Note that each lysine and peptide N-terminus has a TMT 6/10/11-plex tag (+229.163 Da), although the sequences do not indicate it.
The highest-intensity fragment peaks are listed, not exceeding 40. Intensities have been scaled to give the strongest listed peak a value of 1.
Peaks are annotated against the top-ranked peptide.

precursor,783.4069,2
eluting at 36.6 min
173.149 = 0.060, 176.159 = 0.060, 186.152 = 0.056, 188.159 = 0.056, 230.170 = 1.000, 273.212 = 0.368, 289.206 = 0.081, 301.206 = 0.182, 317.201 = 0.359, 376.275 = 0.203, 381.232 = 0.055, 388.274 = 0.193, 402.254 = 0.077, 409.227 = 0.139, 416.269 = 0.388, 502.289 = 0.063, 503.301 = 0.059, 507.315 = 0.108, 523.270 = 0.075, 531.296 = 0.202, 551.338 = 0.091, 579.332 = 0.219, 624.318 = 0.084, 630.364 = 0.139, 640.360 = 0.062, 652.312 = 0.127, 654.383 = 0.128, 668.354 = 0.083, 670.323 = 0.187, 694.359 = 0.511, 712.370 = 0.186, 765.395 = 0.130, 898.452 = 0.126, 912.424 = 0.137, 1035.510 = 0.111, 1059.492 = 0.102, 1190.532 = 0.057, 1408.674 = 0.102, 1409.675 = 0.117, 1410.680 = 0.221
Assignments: 376.275: y1; 507.315: y2; 654.383: y3; 898.452: y5; 1035.510: y6; 301.206: b1; 402.254: b2; 531.296: b3; 668.354: b4; 912.424: b6; 1059.492: b7; 1190.532: b8; 273.212: a1; 503.301: a3; 640.360: a4; 230.170: tag ion
Proposed peptide: ATEHDEFMK (99%)
Modified residues: only the fixed ones
Matched intensity: 45%
Bond coverage: 7 of 8
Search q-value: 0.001
Taxon: Drosophila melanogaster
Stretches of unproven order: D5-E6

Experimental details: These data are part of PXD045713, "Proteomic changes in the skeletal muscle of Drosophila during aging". The sample material stems from Drosophila melanogaster. Recorded for this sample: run type: fraction series; strain: w1118; material: thorax (skeletal muscle), male; mixed conditions: age 1 week and 8 weeks; fraction: 3. Proteins were cut into peptides with trypsin. Acquired on Orbitrap Fusion with HCD.